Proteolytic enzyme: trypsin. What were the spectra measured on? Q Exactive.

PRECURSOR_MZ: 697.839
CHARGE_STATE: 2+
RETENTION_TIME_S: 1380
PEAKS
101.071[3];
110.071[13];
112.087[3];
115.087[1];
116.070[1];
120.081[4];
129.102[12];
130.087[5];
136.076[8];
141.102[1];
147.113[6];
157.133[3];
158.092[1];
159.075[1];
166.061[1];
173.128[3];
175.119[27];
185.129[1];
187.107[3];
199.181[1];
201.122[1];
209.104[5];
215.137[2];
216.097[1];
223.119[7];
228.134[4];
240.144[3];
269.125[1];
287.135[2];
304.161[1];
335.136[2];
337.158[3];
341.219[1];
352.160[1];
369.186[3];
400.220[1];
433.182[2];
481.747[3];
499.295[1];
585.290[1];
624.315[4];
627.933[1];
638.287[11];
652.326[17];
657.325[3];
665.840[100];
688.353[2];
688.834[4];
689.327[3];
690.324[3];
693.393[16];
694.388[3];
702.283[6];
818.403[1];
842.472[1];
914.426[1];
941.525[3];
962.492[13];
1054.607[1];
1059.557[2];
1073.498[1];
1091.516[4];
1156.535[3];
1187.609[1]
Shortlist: {"M[Oxidation]REPGDYLIER": "high, 98%"}
Monoisotopic mass: 1393.6660 Da
Share of listed intensity explained: 62%
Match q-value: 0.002
Observed mass: 1393.663 Da
Order taken from the database: R2-E3, P4-D6, Y7-I9
Assignments: 112.087: imm. R-NH3 | 136.076: imm. Y | 158.092: y1-NH3 | 175.119: y1 | 240.144: b2-CH4SO | 287.135: y2-NH3 | 304.161: y2 | 369.186: b3-CH4SO | 400.220: y3-NH3 | 433.182: b3 | 481.747: y8++ | 624.315: y10++ | 638.287: b6-CH4SO | 665.840: precursor-CH4SO++ | 688.834: precursor-H2O++ | 689.327: precursor-NH3++ | 693.393: y5 | 702.283: b6 | 962.492: y8 | 1073.498: b9-H2O | 1091.516: b9